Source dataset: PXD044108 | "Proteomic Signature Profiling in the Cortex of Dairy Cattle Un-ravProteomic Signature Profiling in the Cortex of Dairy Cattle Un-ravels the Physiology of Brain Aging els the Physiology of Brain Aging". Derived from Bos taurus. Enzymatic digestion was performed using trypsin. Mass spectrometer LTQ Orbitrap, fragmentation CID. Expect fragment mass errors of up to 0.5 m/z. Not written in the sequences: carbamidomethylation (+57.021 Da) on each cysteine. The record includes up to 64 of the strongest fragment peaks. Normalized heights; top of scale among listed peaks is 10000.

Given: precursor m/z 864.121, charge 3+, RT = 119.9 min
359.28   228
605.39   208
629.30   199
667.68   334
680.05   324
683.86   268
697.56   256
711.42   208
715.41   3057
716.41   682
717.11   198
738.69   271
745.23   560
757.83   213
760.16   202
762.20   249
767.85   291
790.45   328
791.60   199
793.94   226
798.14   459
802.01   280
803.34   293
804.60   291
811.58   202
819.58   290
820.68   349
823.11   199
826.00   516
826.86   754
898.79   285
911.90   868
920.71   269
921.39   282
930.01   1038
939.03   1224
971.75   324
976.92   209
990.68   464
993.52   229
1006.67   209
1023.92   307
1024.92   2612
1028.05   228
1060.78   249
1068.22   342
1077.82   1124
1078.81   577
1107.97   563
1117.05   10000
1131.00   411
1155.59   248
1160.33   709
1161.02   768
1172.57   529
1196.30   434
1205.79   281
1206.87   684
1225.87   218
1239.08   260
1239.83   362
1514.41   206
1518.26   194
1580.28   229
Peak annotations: b(4) = 359.28 | y(7)-H2O = 697.56 | y(7) = 715.41 | y(7)+i = 716.41 | y(17)²⁺ = 911.90 | y(9) = 990.68 | y(19)²⁺ = 1024.92 | y(10)-NH3 = 1060.78 | y(20)²⁺ = 1068.22 | y(10) = 1077.82 | y(10)+i = 1078.81 | y(21)²⁺ = 1117.05 | y(22)²⁺ = 1160.33 | y(11) = 1206.87
Top hit: LSASPSPEGGKPYLESFQPSLGITK
Probability: 99%
Mods: none | Chemical formula: C117H184N28O38 | Monoisotopic mass: 2589.3326 Da | Share of listed intensity explained: 56% | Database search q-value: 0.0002 | Protein: Reticulon (RTN4, F1N405) | Position in protein: 797-821 | Precursor neutral mass: 2589.341 Da